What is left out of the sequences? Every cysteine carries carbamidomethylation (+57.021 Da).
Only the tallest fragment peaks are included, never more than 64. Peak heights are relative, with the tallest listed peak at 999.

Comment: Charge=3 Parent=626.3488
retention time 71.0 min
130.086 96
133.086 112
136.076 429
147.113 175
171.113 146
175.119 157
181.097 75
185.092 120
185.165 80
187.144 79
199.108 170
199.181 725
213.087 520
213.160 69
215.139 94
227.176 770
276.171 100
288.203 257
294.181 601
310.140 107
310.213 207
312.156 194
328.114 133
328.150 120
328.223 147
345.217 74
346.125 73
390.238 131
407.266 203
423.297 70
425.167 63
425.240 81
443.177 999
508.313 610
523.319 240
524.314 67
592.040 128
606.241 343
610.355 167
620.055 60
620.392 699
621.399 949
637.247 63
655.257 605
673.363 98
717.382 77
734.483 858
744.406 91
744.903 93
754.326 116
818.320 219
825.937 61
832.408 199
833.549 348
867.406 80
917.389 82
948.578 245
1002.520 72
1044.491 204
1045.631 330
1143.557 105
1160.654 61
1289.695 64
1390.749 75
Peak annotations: 147.113 is y1, 294.181 is y2, 407.266 is y3, 508.313 is y4, 621.399 is y5, 734.483 is y6, 833.549 is y7, 948.578 is y8, 1045.631 is y9, 523.319 is y9^2+, 1160.654 is y10, 1289.695 is y11, 1390.749 is y12, 744.406 is y13^2+, 825.937 is y14^2+, 227.176 is b2, 390.238 is b3, 717.382 is b6, 832.408 is b7, 1044.491 is b9, 1143.557 is b10, 130.086 is y1-NH3, 276.171 is y2-H2O, 199.181 is a2, 171.113 is int. PT-CO, 181.097 is int. PT-H2O, 185.092 is int. DP-CO, 185.165 is int. VL-CO, 187.144 is int. LT-CO, 199.108 is int. PT, 213.087 is int. DP, 213.160 is int. VL, 215.139 is int. LT, 310.140 is int. PTE-H2O, 310.213 is int. LLT-H2O, 312.156 is int. PDV, 328.114 is int. DPD, 328.150 is int. PTE, 328.223 is int. LLT, 346.125 is int. TED, 425.240 is int. PDVL, 443.177 is int. PTED, 655.257 is int. PTEDPD, 136.076 is imm. Y, 744.903 is y13^2+ isotope
First choice: ILYPTEDPDVLLTIFK (99%)
PTMs: none; Formula: C90H141N17O26; Calculated monoisotopic mass: 1876.0234 Da; Precursor mass error: +0.6 ppm; Share of listed intensity explained: 80%; Bond coverage: 14 of 15; Source protein: Phosphoribosylaminoimidazole-succinocarboxamide synthase (purC, P73471); Position in protein: 27-42; Organism: Synechocystis sp.; Precursor neutral mass: 1876.025 Da

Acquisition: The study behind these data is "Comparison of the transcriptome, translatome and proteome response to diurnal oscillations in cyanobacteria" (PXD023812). Organism: Synechocystis sp. PCC 6803 substr. GT-I. Conditions of this sample: strain: PCC 6803 substrain GT-I; material: cells; medium: BG-11; setting: turbidostat photobioreactor, artificial day-night light regime, 7% CO2. The enzyme used for digestion was trypsin. Acquired on Q Exactive HF with HCD.